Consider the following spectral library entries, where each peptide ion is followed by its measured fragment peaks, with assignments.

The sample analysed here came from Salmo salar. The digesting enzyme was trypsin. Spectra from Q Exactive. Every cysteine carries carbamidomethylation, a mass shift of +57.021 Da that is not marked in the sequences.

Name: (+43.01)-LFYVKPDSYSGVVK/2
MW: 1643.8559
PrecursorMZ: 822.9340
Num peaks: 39
157.097 22 b1
175.119 19
210.025 46
212.041 51
217.133 20
246.181 16 y2
261.159 17
304.165 100 b2
311.139 14 internal FY
338.108 7
369.223 7
388.121 17
424.222 9
439.232 7 a3
458.162 36
467.226 28 b3
540.289 6 y10++
568.264 4
607.228 5
620.354 4
647.539 4
678.308 7
695.377 6
706.304 7
717.323 5
739.391 14 y7
752.393 5
780.883 5
834.400 8
848.492 6
933.471 7 y9-H2O
951.481 71 y9
988.427 6
1032.547 6
1044.652 16
1079.583 28 y10
1178.636 17 y11
1258.601 6
1278.702 9
How sure: very likely, 90%

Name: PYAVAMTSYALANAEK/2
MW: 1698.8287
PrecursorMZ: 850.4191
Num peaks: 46
213.069 15
233.128 76 a2
241.064 16
255.145 18
261.123 74 b2
284.171 23
332.160 100 b3
347.191 5 y3
354.146 48
403.239 22
409.190 14
431.228 22 b4
461.233 17 y4
474.270 10 a5
502.270 27 b5
519.213 11
526.748 10
532.272 27 y5
600.218 12
618.296 3
628.328 4 y6-NH3
631.316 11
645.352 18 y6
695.781 15
716.393 13 y7
739.381 4
759.378 3
760.268 6
791.346 39
833.382 6
879.461 11 y8
888.364 10
906.376 56
953.436 7
966.477 17 y9
1037.408 24
1048.562 4
1067.532 22 y10
1070.499 4
1150.498 12
1163.582 6
1198.559 22 y11
1269.603 27 y12
1349.666 12
1368.670 4 y13
1439.721 12 y14
How sure: near certain, 99%